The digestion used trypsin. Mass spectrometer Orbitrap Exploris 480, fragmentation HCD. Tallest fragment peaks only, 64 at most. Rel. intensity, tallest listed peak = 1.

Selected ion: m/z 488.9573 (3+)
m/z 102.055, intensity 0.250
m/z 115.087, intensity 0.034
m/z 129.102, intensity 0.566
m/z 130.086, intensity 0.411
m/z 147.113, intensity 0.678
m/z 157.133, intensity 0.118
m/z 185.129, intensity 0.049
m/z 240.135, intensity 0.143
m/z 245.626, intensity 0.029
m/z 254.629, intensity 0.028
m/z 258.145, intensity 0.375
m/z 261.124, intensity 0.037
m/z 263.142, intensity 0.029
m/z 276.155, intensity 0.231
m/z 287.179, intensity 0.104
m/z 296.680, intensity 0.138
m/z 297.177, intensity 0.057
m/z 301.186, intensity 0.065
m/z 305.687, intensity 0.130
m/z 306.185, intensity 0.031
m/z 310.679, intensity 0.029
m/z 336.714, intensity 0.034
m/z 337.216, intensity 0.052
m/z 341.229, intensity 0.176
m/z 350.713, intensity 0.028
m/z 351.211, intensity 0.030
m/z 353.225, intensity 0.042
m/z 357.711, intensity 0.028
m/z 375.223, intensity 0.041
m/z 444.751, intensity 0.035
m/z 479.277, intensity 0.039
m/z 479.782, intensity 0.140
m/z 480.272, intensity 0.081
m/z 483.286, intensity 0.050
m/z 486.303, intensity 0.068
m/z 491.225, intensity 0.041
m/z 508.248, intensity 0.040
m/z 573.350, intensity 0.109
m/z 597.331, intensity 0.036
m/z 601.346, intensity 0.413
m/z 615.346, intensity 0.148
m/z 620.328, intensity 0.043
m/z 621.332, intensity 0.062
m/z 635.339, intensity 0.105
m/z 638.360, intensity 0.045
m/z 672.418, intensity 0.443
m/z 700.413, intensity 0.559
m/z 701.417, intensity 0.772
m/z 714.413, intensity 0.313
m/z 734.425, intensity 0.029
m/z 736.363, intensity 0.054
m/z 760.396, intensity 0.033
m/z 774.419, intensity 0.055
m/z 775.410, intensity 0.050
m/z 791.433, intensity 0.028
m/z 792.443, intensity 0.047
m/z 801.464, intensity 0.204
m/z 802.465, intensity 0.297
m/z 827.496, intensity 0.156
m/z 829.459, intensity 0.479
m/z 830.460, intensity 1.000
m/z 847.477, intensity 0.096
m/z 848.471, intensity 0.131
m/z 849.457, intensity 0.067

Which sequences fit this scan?
QGKNPLIVEGKGPK (99%)

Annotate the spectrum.
imm. E 102.055
y1-H2O 129.102
y1-NH3 130.086
y1 147.113
b5-NH3^2 254.629
b5^2 263.142
y3 301.186
b6-H2O^2 310.679
y7^2 357.711
y5 486.303
b5-NH3 508.248
y6-H2O 597.331
y6 615.346
b6-NH3 621.332
b6 638.360
y7 714.413
b7-NH3 734.425
y8 827.496
Further peaks fit a co-eluting peptide: ALRPYVEK, 2+, precursor 488.28. Ions: b2 185.129, y2 276.155, b3 341.229, y3 375.223, b5 601.346, y5 635.339, b6 700.413, b7 829.459